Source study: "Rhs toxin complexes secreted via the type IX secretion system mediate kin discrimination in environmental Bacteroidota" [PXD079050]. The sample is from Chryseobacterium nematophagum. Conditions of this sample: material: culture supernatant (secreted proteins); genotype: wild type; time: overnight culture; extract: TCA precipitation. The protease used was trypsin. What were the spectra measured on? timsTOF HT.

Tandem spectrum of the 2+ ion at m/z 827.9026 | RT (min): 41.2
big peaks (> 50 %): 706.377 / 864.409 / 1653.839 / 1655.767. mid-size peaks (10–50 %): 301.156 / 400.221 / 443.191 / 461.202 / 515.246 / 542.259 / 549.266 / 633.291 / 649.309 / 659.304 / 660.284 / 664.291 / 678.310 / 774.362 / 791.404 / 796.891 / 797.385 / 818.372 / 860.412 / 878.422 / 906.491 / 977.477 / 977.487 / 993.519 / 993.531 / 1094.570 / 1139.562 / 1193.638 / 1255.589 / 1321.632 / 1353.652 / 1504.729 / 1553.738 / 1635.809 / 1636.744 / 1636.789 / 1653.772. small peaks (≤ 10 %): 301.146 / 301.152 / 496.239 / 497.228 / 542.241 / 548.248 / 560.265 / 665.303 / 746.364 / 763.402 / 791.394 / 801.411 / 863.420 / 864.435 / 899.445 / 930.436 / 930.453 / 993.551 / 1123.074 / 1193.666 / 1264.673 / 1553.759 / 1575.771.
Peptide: SNVVDYISLN[Deamidated]GTSER
Est. probability: 0.99
PTMs: deamidation on N10
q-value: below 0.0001
Protein: Peptidase M12A domain-containing protein (D1632_10425, A0A3M7LB54)
Position in protein: 361-375
Taxon: Chryseobacterium nematophagum
Residues whose order the peaks leave open: S1-V3, G11-R15
Fragment ions: 864.409 y8, 664.291 y6, 1255.589 y11, 678.310 b6, 977.487 y9, 515.246 b5, 400.221 b4, 549.266 y5, 860.412 b8-H2O, 878.422 b8, 774.362 b7-NH3, 763.402 a7, 791.394 b7, 497.228 b5-H2O, 301.152 b3